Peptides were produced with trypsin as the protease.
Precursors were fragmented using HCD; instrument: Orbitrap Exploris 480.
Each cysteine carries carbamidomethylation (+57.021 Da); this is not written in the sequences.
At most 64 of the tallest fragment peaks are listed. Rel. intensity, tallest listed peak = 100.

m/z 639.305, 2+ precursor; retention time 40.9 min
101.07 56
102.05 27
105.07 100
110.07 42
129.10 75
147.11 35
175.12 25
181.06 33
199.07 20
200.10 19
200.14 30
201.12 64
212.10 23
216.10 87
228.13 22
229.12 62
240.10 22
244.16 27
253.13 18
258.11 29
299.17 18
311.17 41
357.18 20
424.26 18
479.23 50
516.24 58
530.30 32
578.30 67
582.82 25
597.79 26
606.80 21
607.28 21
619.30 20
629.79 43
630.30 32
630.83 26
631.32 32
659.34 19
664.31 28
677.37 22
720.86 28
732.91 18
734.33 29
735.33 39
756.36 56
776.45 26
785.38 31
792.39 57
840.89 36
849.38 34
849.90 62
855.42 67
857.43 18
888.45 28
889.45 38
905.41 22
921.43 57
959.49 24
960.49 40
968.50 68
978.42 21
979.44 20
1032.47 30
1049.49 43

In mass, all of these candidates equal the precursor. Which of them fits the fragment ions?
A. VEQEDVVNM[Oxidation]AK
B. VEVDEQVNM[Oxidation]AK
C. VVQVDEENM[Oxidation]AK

A.

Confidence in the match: 0.99
Ion assignments: 101.07 immonium Q, 102.05 immonium E, 129.10 y1-H2O, 147.11 y1, 200.14 y2-H2O, 201.12 a2, 229.12 b2, 357.18 b3, 479.23 y4, 516.24 y9-H2O++, 578.30 y5, 630.30 precursor-H2O++, 677.37 y6, 792.39 y7, 857.43 y8-CH4SO, 921.43 y8, 1032.47 y9-NH3, 1049.49 y9
Apparently also in the isolation window: NPVIVHANCVR [z=2] - 175.12 y1, 212.10 b2, 311.17 b3, 424.26 b4, 619.30 y5, 756.36 y6, 855.42 y7, 968.50 y8